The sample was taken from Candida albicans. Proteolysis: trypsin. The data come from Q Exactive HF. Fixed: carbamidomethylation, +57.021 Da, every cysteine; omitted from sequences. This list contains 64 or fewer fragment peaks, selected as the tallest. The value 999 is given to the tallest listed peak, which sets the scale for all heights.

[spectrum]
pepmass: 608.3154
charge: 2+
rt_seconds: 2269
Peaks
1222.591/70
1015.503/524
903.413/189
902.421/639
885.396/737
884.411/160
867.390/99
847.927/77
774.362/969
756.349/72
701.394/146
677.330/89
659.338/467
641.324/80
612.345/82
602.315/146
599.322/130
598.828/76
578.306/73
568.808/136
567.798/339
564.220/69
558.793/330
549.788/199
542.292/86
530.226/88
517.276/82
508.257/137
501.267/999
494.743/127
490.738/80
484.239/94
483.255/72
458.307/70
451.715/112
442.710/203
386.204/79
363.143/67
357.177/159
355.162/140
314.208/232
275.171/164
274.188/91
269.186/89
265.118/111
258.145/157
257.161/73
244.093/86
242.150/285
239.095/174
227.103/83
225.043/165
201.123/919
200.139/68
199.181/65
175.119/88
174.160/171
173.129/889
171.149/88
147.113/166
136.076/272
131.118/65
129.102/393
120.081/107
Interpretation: SLIQDGTPEQK
Probability correct: 99%
Could also be: none in contention
Modifications: none; Calculated mass: 1214.6143 Da; Explained intensity: 68%; Bonds covered: 8 of 10; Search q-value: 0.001; Species: Candida albicans; Measured neutral mass: 1214.616 Da; Order taken from the database: S1-L2, P8-E9
Fragment matches: 129.102 -> y1-H2O, 147.113 -> y1, 173.129 -> a2, 201.123 -> b2, 227.103 -> PE internal, 242.150 -> IQ internal, 244.093 -> QD internal, 257.161 -> y2-H2O, 258.145 -> y2-NH3, 275.171 -> y2, 314.208 -> b3, 355.162 -> PEQ internal, 357.177 -> IQD internal, 386.204 -> y3-H2O, 442.710 -> y8-H2O²⁺, 451.715 -> y8²⁺, 483.255 -> y4-H2O, 484.239 -> y4-NH3, 501.267 -> y4, 508.257 -> y9²⁺, 602.315 -> y5, 641.324 -> y6-H2O, 659.338 -> y6, 756.349 -> y7-H2O, 774.362 -> y7, 884.411 -> y8-H2O, 885.396 -> y8-NH3, 902.421 -> y8, 1015.503 -> y9